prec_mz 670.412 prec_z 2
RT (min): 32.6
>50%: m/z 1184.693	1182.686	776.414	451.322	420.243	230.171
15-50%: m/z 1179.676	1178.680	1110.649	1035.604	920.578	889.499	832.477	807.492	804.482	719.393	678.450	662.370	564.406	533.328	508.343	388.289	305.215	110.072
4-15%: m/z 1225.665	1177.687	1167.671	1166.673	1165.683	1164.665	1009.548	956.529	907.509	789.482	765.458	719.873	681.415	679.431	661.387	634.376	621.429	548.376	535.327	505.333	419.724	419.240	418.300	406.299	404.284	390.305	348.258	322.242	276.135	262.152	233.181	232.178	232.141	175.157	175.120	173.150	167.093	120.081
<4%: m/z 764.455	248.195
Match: [TMTpro]-DLEGIGK[TMTpro], probability 99%
Formula: C47[13C]14H104N10[15N]4O18 | Theoretical neutral mass: 1338.8004 Da | Share of listed intensity explained: 46% | Bond coverage: 6 of 6 | Organism: Mus musculus | Observed mass: 1338.809 Da | Order taken from the database: none
Marked peaks: 305.22 tag ion, 420.24 b1, 451.32 y1, 505.33 a2, 508.34 y2, 533.33 b2, 621.43 y3, 634.38 a3, 662.37 b3, 678.45 y4, 719.39 b4, 789.48 y5-18, 804.48 a5, 807.49 y5, 832.48 b5, 889.50 b6, 920.58 y6

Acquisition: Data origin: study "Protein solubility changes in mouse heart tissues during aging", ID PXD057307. Sample from Mus musculus. The study examines how protein solubility changes in mouse heart tissue with aging, profiling soluble and insoluble protein fractions. Samples from different ages were labeled with 18-plex TMT, pooled and fractionated, so each run holds all conditions. Recorded for this sample: material: heart tissue; fraction: 31. Cleaved with trypsin. The spectra come from Q Exactive HF, and fragmentation was by HCD.